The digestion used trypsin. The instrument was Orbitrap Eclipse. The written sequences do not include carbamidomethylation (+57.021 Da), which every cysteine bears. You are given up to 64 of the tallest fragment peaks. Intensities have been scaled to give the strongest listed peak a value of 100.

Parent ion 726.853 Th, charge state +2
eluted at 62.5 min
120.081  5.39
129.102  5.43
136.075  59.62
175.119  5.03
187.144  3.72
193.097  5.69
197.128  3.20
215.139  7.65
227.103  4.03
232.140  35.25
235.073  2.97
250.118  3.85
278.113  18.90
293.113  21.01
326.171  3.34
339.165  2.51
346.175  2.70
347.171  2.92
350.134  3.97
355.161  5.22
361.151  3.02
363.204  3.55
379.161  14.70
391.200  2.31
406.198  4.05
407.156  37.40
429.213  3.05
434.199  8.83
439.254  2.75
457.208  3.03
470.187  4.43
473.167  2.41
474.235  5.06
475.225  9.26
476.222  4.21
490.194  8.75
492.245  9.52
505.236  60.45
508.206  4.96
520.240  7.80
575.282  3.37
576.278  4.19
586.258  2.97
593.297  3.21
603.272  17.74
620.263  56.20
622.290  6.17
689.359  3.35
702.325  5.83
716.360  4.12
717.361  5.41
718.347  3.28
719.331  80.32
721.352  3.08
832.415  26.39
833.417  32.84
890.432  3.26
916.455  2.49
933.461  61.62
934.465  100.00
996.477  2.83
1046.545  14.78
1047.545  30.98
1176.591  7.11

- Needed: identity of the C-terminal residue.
  It is arginine (R).

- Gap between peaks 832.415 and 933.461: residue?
  The residue matching the gap of 101.046 is threonine (T), residue mass 101.048.

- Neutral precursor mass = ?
  From (m/z − 1.00728) × 2 we get 1451.691 Da.

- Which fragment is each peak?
  175.119 y1, 232.140 y2, 347.171 y3, 434.199 y4, 505.236 y5, 620.263 y6, 719.331 y7, 832.415 y8, 933.461 y9, 1046.545 y10, 278.113 b3, 407.156 b4, 520.240 b5, 603.272 b6-H2O, 716.360 b7-H2O, 250.118 a3, 379.161 a4, 492.245 a5, 187.144 int(IT-CO), 197.128 int(IT-H2O), 215.139 int(IT), 293.113 int(YE), 350.134 int(GYE), 406.198 int(YEI), 136.075 immonium Y

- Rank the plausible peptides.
  GGYEITIVDASDGR
P(correct): 0.99
Not ruled out: none in contention

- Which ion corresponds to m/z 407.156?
  The peak at m/z 407.156 is assigned to b4, which represents the first 4 residues (GGYE), charge 1+.

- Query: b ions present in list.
  b3, b4 and b5.

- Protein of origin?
  Cytochrome f (KIW84_014497, A0A9D5GZH3, Pisum sativum), residues 192 to 205 (other genes whose proteins hold it: 1).